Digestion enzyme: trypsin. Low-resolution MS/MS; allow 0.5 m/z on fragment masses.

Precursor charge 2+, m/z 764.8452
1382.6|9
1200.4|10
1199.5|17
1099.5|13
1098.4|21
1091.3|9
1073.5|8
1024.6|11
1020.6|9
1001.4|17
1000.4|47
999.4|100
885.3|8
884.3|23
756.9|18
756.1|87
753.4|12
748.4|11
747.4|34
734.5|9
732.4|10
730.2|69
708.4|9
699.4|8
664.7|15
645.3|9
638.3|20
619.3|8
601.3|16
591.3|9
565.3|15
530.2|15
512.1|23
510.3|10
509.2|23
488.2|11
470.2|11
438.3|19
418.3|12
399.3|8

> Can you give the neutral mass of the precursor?
The neutral mass is 1527.676 Da, from (m/z − 1.00728) × 2.

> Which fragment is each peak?
| m/z | ion |
|---|---|
| 438.3 | y3 +YQK |
| 509.2 | y4 +A |
| 638.3 | y5 +E |
| 884.3 | y7 +DM |
| 999.4 | y8 +D |
| 1098.4 | y9 +V |
| 1199.5 | y10 +T |
| 664.7 | y11 2+ +E |
| 708.4 | y12 2+ +S |
| 530.2 | b5 |
| 645.3 | b6 +D |
| 1091.3 | b10 |
| 1382.6 | b12 +YQ |
| 699.4 | y12-H2O 2+ |
| 512.1 | b5-H2O |
| 1073.5 | b10-H2O |
| 756.1 | precursor-H2O 2+ |
| 510.3 | y4 13C |
| 885.3 | y7 13C |
| 1000.4 | y8 13C |
| 1099.5 | y9 13C |
| 1200.4 | y10 13C |

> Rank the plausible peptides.
LSETVDDMEAYQK, probability 0.99

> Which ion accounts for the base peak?
For m/z 999.4, the assignment is y8: the last 8 residues (DDMEAYQK), charge 1+.

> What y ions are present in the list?
y3, y4, y5, y7, y8, y9, y10, y11 and y12.

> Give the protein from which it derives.
Deoxynucleoside triphosphate triphosphohydrolase SAMHD1 (A0A8W8JUK7), residues 422 to 434 (other genes whose proteins hold it: 2).

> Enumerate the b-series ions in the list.
b5, b6, b10 and b12.